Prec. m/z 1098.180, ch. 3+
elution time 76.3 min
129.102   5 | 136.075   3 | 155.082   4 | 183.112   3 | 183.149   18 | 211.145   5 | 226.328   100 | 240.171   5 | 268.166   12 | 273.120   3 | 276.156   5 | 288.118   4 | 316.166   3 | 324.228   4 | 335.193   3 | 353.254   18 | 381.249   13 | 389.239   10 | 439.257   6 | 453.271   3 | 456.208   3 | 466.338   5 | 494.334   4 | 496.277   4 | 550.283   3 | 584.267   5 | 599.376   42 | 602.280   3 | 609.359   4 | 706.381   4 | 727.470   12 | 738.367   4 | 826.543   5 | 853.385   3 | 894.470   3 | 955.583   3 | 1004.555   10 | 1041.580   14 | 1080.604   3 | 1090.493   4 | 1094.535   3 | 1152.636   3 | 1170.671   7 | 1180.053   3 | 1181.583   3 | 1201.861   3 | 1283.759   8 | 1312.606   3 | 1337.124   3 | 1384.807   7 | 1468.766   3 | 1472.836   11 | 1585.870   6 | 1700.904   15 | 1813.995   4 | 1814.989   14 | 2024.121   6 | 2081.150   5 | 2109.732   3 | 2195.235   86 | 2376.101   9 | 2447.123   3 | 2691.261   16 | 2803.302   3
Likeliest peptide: VTEGSQPFAPVFFQSDDKMSLQDTSGSATSK
Confidence in the match: good
Modified residues: none; Molecular formula: C142H218N36O52S; Bond coverage: 10 of 30; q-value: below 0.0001; Order taken from the database: V1-Q6, P7-F8, P10-V11, F12-K18, M19-S20, L21-Q22, T24-S25, G26-A28, T29-K31
Ion assignments:
335.193 → y3+
550.283 → y6+
738.367 → y8+
853.385 → y9+
1094.535 → y11+
1312.606 → y13+
1090.493 → y20++
2376.101 → y22+
2447.123 → y23+
2691.261 → y25+
602.280 → b6+
129.102 → y1-H2O+
1180.053 → y22-NH3++
1337.124 → y25-H2O++
183.112 → b2-H2O+
456.208 → b5-H2O+
584.267 → b6-H2O+
Likely co-fragmented peptide: IGPILDNSTLQSEVKPILEK [z=2] - b3+ 268.166, y2+ 276.156, b4+ 381.249, y3+ 389.239, b5+ 494.334, y5+ 599.376, b6+ 609.359, y6+ 727.470, y7+ 826.543, y8+ 955.583, y10+ 1170.671, y11+ 1283.759, y12+ 1384.807, y14+ 1585.870, y15+ 1700.904, y16+ 1813.995, y18+ 2024.121, y19+ 2081.150

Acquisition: Species of origin: Rattus norvegicus. Sample conditions: strain: Brown Norway; material: visual cortex. Cleaved with trypsin. The instrument in this experiment was Orbitrap Exploris 480.